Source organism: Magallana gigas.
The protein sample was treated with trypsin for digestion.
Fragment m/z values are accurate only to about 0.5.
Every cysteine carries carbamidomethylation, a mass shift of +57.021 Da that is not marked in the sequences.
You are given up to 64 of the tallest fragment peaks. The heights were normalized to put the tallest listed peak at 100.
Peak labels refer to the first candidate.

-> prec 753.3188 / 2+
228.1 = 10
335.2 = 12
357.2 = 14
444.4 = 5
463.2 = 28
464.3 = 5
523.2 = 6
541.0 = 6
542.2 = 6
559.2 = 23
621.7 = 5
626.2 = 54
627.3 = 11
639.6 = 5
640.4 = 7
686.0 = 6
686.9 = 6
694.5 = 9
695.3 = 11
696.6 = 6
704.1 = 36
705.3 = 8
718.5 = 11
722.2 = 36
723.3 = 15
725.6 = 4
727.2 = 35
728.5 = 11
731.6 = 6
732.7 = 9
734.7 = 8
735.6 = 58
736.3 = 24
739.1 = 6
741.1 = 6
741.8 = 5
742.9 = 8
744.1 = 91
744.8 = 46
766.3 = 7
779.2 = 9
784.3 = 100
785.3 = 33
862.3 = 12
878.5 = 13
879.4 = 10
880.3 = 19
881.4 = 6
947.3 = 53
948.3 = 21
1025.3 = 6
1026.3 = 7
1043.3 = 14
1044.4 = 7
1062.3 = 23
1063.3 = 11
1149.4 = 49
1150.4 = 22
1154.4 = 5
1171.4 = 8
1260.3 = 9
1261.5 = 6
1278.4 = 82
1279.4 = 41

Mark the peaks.
335.2: y2 +CR
463.2: y3 +Q
626.2: y4 +Y
727.2: y5 +T
784.3: y6 +G
947.3: y7 +Y
1062.3: y8 +D
1149.4: y9 +S
1278.4: y10 +E
639.6: y10^2
704.1: y11^2 +Q
228.1: b2 +VQ
357.2: b3 +E
559.2: b5 +SD
722.2: b6 +Y
779.2: b7 +G
880.3: b8 +T
1043.3: b9 +Y
1171.4: b10 +Q
766.3: y6-18
1260.3: y10-18
541.0: b5-18
862.3: b8-18
1025.3: b9-18
1026.3: b9-17
1154.4: b10-17
744.1: precursor-18^2
464.3: y3 isotope
627.3: y4 isotope
723.3: b6 isotope
785.3: y6 isotope
881.4: b8 isotope
948.3: y7 isotope
1063.3: y8 isotope
1150.4: y9 isotope
1279.4: y10 isotope

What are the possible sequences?
1. VQESDYGTYQCR [99%]

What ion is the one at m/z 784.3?
Ion: y6. m/z: 784.3. Corresponds to the last 6 residues (GTYQCR), charge 1+.

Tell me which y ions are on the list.
y2, y3, y4, y5, y6, y7, y8, y9, y10 and y11.